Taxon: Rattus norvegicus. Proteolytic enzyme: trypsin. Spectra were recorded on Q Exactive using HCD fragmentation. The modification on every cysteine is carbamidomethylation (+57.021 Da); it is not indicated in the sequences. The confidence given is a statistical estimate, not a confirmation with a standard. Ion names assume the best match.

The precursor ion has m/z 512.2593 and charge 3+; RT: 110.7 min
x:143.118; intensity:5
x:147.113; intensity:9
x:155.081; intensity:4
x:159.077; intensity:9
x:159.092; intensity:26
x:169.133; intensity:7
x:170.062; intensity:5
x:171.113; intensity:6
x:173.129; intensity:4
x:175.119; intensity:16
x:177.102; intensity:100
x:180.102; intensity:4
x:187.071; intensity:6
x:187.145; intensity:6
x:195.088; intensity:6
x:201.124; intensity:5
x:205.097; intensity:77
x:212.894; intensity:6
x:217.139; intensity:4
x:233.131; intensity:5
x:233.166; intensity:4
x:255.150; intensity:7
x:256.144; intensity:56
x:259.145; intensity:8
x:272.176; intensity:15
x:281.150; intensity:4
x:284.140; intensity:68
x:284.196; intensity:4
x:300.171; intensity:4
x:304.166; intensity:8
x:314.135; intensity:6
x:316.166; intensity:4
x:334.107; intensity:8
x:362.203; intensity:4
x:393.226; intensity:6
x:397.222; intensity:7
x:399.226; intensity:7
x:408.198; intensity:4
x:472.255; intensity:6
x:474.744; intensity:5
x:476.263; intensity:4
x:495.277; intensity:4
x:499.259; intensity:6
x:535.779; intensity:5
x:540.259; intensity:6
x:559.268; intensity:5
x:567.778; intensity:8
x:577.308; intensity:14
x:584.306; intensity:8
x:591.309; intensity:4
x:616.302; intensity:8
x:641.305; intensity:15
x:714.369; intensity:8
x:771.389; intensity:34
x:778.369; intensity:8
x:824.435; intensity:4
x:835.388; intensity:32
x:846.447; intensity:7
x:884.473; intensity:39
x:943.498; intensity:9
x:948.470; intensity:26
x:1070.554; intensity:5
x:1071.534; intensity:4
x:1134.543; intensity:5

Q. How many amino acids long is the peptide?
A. Residues: 13.

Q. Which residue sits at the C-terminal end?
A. Arginine, symbol R.

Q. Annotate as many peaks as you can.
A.
y1 +R	175.119
y3 +AF	393.226
y4 +M(ox)	540.259
y5 +T	641.305
y6 +H	778.369
y7 +G	835.388
y8 +L	948.470
y8(2+)	474.744
y9 +W	1134.543
y9(2+)	567.778
y10(2+) +P	616.302
b2 +GF	205.097
b3 +V	304.166
y4-CH4SO	476.263
y5-CH4SO	577.308
y6-CH4SO	714.369
y7-CH4SO	771.389
y8-CH4SO	884.473
y9-CH4SO	1070.554
y9-CH4SO(2+)	535.779
y9-NH3(2+)	559.268
y10-CH4SO(2+)	584.306
a2	177.102
LG-CO internal	143.118
LG internal	171.113
GH internal	195.088
PW-CO internal	256.144
WL-CO internal	272.176
PW internal	284.140
WL internal	300.171
PWL internal	397.222
W immonium	159.092

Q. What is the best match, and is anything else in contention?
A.
  GFVPWLGHTM(ox)AFR: 99%
Probably co-isolated: DAM(ox)LFPSFIHSQK [z=3] - y1 147.113, b2 187.071, b3 334.107, y3 362.203, y4 499.259, y7 846.447, y8 943.498